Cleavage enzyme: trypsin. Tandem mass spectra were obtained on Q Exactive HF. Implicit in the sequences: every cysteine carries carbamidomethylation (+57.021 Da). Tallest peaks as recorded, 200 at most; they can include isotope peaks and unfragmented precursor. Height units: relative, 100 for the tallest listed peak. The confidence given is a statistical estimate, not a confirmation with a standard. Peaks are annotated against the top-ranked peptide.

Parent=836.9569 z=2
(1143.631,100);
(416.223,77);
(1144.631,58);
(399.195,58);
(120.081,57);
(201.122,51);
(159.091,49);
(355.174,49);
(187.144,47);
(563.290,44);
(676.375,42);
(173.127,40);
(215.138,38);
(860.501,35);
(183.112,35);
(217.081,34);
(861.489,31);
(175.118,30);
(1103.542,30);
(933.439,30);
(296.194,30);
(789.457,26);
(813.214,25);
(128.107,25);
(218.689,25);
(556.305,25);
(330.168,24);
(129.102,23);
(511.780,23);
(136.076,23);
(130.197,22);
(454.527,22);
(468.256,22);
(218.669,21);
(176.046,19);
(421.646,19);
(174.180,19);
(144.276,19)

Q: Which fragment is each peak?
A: 120.081 immonium F, 159.091 immonium W, 173.127 a2+, 175.118 y1+, 183.112 b2-H2O+, 187.144 internal TL-CO, 201.122 b2+, 215.138 internal TL, 217.081 internal DT, 296.194 b3-H2O+, 355.174 internal PWA, 399.195 y4-NH3+, 416.223 y4+, 468.256 internal PWAI, 563.290 y5+, 676.375 y6+, 789.457 y7+, 860.501 y8+, 1143.631 y10+, 1144.631 y10+ isotope

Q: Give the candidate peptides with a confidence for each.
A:
#1 VTLDTPWAILFPGSR, confident